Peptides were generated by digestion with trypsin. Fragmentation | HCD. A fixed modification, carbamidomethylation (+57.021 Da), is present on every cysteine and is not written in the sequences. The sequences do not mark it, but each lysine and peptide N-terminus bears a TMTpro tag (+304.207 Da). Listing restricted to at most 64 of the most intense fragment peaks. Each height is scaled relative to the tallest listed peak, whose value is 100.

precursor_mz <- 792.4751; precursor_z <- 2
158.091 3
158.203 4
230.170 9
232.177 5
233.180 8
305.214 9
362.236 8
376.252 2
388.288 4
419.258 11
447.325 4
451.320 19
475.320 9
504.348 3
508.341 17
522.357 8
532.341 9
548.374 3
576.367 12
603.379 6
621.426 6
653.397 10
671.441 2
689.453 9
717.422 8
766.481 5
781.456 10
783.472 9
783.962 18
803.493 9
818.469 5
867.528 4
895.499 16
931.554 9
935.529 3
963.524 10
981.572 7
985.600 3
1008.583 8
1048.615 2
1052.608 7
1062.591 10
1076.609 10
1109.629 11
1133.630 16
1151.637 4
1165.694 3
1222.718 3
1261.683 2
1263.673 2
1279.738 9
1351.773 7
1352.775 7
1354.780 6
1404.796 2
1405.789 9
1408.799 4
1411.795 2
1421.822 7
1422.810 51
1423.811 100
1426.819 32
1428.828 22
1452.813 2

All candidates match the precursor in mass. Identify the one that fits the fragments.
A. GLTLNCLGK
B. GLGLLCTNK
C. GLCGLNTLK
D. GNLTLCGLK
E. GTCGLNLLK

The answer is A.

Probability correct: 99%
Explained peaks: 451.320: y1 +K; 508.341: y2 +G; 621.426: y3 +L; 781.456: y4 +C; 895.499: y5 +N; 1008.583: y6 +L; 1109.629: y7 +T; 1222.718: y8 +L; 362.236: b1 +G; 475.320: b2 +L; 576.367: b3 +T; 689.453: b4 +L; 803.493: b5 +N; 963.524: b6 +C; 1076.609: b7 +L; 1133.630: b8 +G; 671.441: b4-H2O; 447.325: a2; 548.374: a3; 935.529: a6; 1048.615: a7; 783.472: parent-H2O++; 783.962: parent-NH3++; 305.214: cleaved tag